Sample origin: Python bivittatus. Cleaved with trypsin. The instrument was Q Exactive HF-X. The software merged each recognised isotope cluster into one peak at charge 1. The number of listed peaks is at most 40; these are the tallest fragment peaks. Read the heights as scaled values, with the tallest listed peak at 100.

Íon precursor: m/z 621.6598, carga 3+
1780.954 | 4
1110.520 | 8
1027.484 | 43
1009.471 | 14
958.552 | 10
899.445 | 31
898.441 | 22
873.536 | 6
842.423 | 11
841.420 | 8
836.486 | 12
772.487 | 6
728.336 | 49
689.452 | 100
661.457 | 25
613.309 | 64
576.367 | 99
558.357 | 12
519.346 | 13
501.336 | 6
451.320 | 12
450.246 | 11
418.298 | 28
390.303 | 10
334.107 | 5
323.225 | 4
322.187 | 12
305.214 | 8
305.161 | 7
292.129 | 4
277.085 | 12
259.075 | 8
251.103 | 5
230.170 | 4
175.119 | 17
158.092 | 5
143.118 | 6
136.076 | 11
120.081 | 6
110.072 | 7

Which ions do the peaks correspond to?
175.119 y1 +R; 322.187 y2 +F; 450.246 y3 +Q; 613.309 y4 +Y; 728.336 y5 +D; 841.420 y6 +L; 898.441 y7 +G; 1027.484 y8 +E; 418.298 b1 +[+304.2071]-I; 519.346 b2 +T; 576.367 b3 +G; 689.452 b4 +L; 836.486 b5 +M[+15.9949]; 158.092 y1-NH3; 305.161 y2-NH3; 1009.471 y8-H2O; 1110.520 y9-CH4SO; 501.336 b2-H2O; 558.357 b3-H2O; 772.487 b5-CH4SO; 958.552 b7-CH4SO; 390.303 a1; 661.457 a4; 259.075 int(M[+15.9949]E-H2O); 277.085 int(M[+15.9949]E); 292.129 int(YQ); 334.107 int(M[+15.9949]EG); 120.081 Imm-F; 136.076 Imm-Y; 305.214 intact tag

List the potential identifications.
1. [+304.2071]-ITGLM[+15.9949]EGLDYQFR (0.99)

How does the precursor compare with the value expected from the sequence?
Error +0.4 ppm vs. calculated m/z 621.6596.

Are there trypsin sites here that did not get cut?
Missed cleavages: none.

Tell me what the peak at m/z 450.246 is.
Peak m/z 450.246 -> y3: the last 3 residues (QFR), charge 1+.

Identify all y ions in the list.
y1, y2, y3, y4, y5, y6, y7 and y8.